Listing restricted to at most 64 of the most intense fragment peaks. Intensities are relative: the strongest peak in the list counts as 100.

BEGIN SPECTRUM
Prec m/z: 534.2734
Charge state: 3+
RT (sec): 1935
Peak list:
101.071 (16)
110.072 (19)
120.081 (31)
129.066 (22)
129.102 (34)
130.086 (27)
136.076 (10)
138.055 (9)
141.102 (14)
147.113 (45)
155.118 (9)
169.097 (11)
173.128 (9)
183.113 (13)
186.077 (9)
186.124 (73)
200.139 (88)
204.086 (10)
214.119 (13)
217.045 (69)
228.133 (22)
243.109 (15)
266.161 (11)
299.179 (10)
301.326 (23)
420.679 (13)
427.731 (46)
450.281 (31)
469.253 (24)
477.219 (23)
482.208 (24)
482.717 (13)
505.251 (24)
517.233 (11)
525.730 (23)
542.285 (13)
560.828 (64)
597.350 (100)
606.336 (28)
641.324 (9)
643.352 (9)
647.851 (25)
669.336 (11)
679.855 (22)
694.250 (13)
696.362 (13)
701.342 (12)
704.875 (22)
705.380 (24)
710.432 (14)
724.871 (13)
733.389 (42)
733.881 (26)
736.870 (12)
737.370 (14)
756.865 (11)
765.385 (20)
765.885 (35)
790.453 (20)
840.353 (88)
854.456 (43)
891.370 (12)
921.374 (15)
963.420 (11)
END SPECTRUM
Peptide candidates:
- AGNM[Oxidation]SRGNSLFFRK (almost certain)
Modified residues: oxidation on M4 | Molecular formula: C68H109N23O20S | Cleavages seen: 8 of 13 | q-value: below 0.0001 | Protein's organism: Mus musculus | Precursor neutral mass: 1599.798 Da
Assigned peaks:
597.350 → y4
147.113 → y1
733.389 → y13-64(2+)
765.885 → y13(2+) 13C
129.102 → y1-18
120.081 → imm. F
450.281 → y3
606.336 → y10(2+)
130.086 → y1-17
647.851 → y11-64(2+)
705.380 → y12-64(2+) 13C
679.855 → y11(2+)
704.875 → y12-64(2+)
129.066 → b2
765.385 → y13(2+)
101.071 → a2
243.109 → b3
710.432 → y5
737.370 → y12(2+) 13C
736.870 → y12(2+)
891.370 → b9
756.865 → y13-17(2+)
299.179 → y4(2+)

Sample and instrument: The sample derives from Mus musculus. The protease here was trypsin. Which instrument and fragmentation? Q Exactive HF and HCD.